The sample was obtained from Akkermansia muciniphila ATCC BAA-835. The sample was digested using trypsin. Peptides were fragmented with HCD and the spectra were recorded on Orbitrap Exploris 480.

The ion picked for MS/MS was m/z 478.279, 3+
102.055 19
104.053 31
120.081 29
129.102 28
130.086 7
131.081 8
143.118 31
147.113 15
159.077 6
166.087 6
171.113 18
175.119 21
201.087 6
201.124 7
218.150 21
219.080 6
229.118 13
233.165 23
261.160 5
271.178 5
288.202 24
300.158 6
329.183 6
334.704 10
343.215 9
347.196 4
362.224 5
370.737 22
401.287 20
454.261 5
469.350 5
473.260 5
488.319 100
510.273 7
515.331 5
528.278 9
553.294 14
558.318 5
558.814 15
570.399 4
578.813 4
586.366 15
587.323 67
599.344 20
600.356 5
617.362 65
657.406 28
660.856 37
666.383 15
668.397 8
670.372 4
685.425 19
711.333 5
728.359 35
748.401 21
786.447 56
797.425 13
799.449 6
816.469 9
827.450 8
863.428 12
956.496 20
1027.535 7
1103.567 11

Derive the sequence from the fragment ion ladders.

From precursor m/z 478.279 and charge 3+, the neutral mass comes to 1431.815 Da.

y ions in order from the C-terminus, measured from water plus a proton (19.018):
y1 175.119: +156.101 = R
y2 288.202: +113.083 = L/I
y3 401.287: +113.085 = L/I
y4 488.319: +87.032 = S
y5 617.362: +129.043 = E
y6 748.401: +131.039 = M
y7 863.428: +115.027 = D
Subtracting the last y ion from MH+: 569.39 = residues left unassigned

b ladder, starting at 1.007 for a proton, read from the N-terminus:
b? 469.350: +468.343 = residues left unassigned
b? 570.399: +101.049 = T
b? 685.425: +115.026 = D
b? 816.469: +131.044 = M

These steps get as far as [468.343]TDMESLLR, leaving the gaps open. Read L as L or I.

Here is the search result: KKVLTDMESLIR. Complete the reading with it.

KKVL weighs 468.342, for the gap of 468.343.
Its calculated mass is 1431.812 Da, and the precursor gives 1431.815.

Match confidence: 99%
Identified fragments: imm(E) 102.055 | imm(M) 104.053 | b2++ 129.102 | y1 175.119 | y2-NH3 271.178 | y2 288.202 | b6-NH3++ 334.704 | b6++ 343.215 | y3 401.287 | b4 469.350 | b8++ 473.260 | y4 488.319 | b5 570.399 | y5 617.362 | b6-NH3 668.397 | b6 685.425 | y6 748.401 | b7 816.469 | y7 863.428